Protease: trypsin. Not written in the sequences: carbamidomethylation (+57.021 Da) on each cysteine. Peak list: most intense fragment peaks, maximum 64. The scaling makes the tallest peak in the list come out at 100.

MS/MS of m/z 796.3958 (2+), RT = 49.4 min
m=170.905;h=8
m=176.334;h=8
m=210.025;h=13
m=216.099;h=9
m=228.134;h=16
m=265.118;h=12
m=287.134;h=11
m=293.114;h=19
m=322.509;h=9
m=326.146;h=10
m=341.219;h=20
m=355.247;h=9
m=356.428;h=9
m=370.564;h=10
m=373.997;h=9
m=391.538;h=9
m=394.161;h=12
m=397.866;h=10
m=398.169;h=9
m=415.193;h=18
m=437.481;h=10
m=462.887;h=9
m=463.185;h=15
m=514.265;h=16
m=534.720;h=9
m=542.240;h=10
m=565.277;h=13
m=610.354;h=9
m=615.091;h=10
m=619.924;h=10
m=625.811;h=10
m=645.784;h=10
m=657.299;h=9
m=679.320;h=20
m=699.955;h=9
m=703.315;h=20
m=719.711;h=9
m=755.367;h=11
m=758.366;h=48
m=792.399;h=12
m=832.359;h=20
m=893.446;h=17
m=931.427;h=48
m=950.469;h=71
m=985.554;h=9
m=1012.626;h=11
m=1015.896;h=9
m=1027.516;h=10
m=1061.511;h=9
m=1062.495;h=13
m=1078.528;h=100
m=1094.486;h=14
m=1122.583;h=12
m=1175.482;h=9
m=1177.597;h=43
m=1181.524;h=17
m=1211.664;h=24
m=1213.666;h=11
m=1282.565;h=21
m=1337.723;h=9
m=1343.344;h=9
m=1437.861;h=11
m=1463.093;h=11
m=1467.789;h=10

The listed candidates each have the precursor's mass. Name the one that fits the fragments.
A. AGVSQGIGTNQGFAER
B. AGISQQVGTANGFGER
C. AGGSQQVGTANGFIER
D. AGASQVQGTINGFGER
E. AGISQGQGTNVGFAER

AGASQVQGTINGFGER, labeled D. Series b and y, matched ions: 1 for A, 3 for B, 0 for C, 11 for D and 5 for E.

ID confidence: 99%
Annotation: 216.099 (internal GAS), 287.134 (b(4)), 398.169 (b(5)-NH3), 415.193 (b(5)), 514.265 (b(6)), 565.277 (y(5)), 679.320 (y(6)), 792.399 (y(7)), 893.446 (y(8)), 950.469 (y(9)), 1027.516 (b(11)), 1061.511 (y(10)-NH3), 1078.528 (y(10)), 1177.597 (y(11))